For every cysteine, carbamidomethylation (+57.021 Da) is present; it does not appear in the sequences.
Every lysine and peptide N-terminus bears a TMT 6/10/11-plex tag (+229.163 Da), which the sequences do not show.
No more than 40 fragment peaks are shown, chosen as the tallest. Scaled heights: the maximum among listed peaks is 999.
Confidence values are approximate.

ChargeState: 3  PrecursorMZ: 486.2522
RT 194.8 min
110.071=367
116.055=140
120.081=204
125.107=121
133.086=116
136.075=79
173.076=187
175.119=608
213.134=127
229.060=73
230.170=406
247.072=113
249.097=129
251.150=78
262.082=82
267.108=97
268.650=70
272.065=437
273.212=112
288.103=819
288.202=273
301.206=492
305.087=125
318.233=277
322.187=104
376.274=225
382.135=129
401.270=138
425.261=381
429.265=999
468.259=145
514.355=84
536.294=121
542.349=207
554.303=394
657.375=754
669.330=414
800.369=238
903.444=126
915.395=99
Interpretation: AQLDMDEHIR
Conf.: 99%
Next best: nothing close
Chemical formula: C58[13C]4H102N17[15N]O20S
Calculated monoisotopic mass: 1455.7343 Da
Precursor mass error: +0.3 ppm
Cleavages seen: 9 of 9
Taxon: Chlamydomonas reinhardtii
What each peak is:
110.071=367 <immonium H>
116.055=140 <unassigned>
120.081=204 <unassigned>
125.107=121 <unassigned>
133.086=116 <unassigned>
136.075=79 <unassigned>
173.076=187 <unassigned>
175.119=608 <y1>
213.134=127 <y3(2+)>
229.060=73 <unassigned>
230.170=406 <intact tag>
247.072=113 <internal-DM>
249.097=129 <internal-EH-H2O>
251.150=78 <internal-HI>
262.082=82 <unassigned>
267.108=97 <internal-EH>
268.650=70 <y4-H2O(2+)>
272.065=437 <unassigned>
273.212=112 <a1>
288.103=819 <unassigned>
288.202=273 <y2>
301.206=492 <b1>
305.087=125 <unassigned>
318.233=277 <unassigned>
322.187=104 <unassigned>
376.274=225 <unassigned>
382.135=129 <internal-DEH>
401.270=138 <a2>
425.261=381 <y3>
429.265=999 <b2>
468.259=145 <unassigned>
514.355=84 <a3>
536.294=121 <y4-H2O>
542.349=207 <b3>
554.303=394 <y4>
657.375=754 <b4>
669.330=414 <y5>
800.369=238 <y6>
903.444=126 <b6>
915.395=99 <y7>

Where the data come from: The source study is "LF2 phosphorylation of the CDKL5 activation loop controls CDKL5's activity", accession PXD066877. The analysed material came from Chlamydomonas reinhardtii. Sample details: method: TMT 6-plex, Q Exactive Plus. Peptides were produced with trypsin as the protease. Fragmentation | HCD.